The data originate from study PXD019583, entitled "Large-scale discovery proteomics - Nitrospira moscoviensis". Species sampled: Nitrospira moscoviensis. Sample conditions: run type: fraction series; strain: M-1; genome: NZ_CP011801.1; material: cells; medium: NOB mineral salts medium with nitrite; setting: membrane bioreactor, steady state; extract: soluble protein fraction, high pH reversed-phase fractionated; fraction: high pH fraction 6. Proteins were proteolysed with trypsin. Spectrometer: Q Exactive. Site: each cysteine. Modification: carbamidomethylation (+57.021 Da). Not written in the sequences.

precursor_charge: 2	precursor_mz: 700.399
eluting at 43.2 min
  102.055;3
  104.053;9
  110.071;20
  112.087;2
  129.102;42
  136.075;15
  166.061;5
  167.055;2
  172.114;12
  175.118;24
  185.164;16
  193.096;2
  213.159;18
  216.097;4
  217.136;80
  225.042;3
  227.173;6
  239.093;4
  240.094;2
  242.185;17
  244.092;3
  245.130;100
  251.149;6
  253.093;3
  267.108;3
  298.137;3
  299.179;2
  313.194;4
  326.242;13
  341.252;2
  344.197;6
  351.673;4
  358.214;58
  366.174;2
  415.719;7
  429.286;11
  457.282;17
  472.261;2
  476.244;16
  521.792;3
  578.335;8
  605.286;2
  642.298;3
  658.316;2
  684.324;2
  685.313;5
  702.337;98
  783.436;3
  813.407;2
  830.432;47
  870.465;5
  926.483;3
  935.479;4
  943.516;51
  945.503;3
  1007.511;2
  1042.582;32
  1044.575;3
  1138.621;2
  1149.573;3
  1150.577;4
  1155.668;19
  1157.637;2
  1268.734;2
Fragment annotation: 175.118 (y1 +R) | 476.244 (y4 +ATE) | 605.286 (y5 +E) | 702.337 (y6 +P) | 351.673 (y6++) | 830.432 (y7 +K) | 415.719 (y7++) | 943.516 (y8 +L) | 472.261 (y8++) | 1042.582 (y9 +V) | 521.792 (y9++) | 1155.668 (y10 +I) | 578.335 (y10++) | 245.130 (b2 +MI) | 358.214 (b3 +I) | 457.282 (b4 +V) | 684.324 (y6-H2O) | 685.313 (y6-NH3) | 813.407 (y7-NH3) | 926.483 (y8-NH3) | 217.136 (a2) | 429.286 (a4) | 185.164 (internal IV-CO) | 213.159 (internal IV) | 227.173 (internal II) | 242.185 (internal LK) | 298.137 (internal PEA) | 326.242 (internal IIV) | 341.252 (internal VLK) | 102.055 (Imm-E) | 104.053 (Imm-M) | 112.087 (Imm-R-NH3)
Possible peptides:
#1 MIIVLKPEATER | 0.99
PTMs: none
Calculated monoisotopic mass: 1398.7905 Da
Matched intensity: 79%
Bonds covered: 8 of 11
Species: Nitrospira moscoviensis
Measured neutral mass: 1398.783 Da
Residues whose order the peaks leave open: M1-I2, A9-E11